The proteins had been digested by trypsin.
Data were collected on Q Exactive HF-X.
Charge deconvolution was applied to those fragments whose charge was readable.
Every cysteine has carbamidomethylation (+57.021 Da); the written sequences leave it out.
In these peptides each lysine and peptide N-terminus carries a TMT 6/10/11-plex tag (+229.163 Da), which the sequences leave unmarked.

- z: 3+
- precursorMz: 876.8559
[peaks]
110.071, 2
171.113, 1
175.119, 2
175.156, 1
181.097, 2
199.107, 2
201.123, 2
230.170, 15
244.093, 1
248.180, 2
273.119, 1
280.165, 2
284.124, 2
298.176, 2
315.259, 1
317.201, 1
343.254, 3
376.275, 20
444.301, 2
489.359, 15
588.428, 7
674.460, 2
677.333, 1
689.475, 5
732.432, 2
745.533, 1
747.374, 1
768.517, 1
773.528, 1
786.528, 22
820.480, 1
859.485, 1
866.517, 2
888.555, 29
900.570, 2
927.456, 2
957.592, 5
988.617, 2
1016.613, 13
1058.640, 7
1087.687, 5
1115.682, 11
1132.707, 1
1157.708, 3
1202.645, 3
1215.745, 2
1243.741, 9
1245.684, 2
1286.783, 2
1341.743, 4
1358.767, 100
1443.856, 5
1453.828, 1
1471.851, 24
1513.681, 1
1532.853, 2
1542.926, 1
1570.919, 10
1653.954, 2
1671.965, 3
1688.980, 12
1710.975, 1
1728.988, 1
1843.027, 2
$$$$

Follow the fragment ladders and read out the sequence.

The 3+ precursor at m/z 876.8559 corresponds to a neutral mass of 2627.546 Da.

Take water plus a proton (19.018) as the start and read the y series from the C-terminus:
y1 376.275: +357.257 = K(+229.16)
y2 489.359: +113.084 = L/I
y3 588.428: +99.069 = V
y4 689.475: +101.047 = T
y5 786.528: +97.053 = P
y6 900.570: +114.042 = N
y7 957.592: +57.022 = G
y8 1058.640: +101.048 = T
y9 1157.708: +99.068 = V
Delta mass, final y ion to intact peptide (MH+): 1470.85 = a gap, left open

b ladder (N-terminus first), start = proton (1.007):
b1 317.201: +316.194 = S with the terminal +229.16
b2 674.460: +357.259 = K(+229.16)
b3 773.528: +99.068 = V
b4 888.555: +115.027 = D
b5 1016.613: +128.058 = Q
b6 1115.682: +99.069 = V
b7 1243.741: +128.059 = Q
b8 1358.767: +115.026 = D
b9 1471.851: +113.084 = L/I
b10 1570.919: +99.068 = V
b11 1671.965: +101.046 = T
b12 1728.988: +57.023 = G
b13 1843.027: +114.039 = N

SKVDQVQDIVTGNPTVIK is the matched peptide, and its calculated mass is 2627.547 Da. The steps do not tell L from I, so the letters chosen there are not shown by the ladders.

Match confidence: 99%
Peaks accounted for: y1 376.275 | y2 489.359 | y3 588.428 | y4 689.475 | y5 786.528 | y6 900.570 | y7 957.592 | y8 1058.640 | y9 1157.708 | b1 317.201 | b2 674.460 | b3 773.528 | b4 888.555 | b5 1016.613 | b6 1115.682 | b7 1243.741 | b8 1358.767 | b9 1471.851 | b10 1570.919 | b11 1671.965 | b12 1728.988 | b13 1843.027 | y5-H2O 768.517 | b8-NH3 1341.743 | b9-H2O 1453.828 | b11-H2O 1653.954 | b12-H2O 1710.975 | a3 745.533 | a5 988.617 | a6 1087.687 | a7 1215.745 | a9 1443.856 | a10 1542.926 | int(PT-CO) 171.113 | int(PT-H2O) 181.097 | int(PT) 199.107 | int(VT) 201.123 | int(DQ) 244.093 | int(TGN) 273.119 | int(PTV-H2O) 280.165 | int(PTV) 298.176 | intact tag 230.170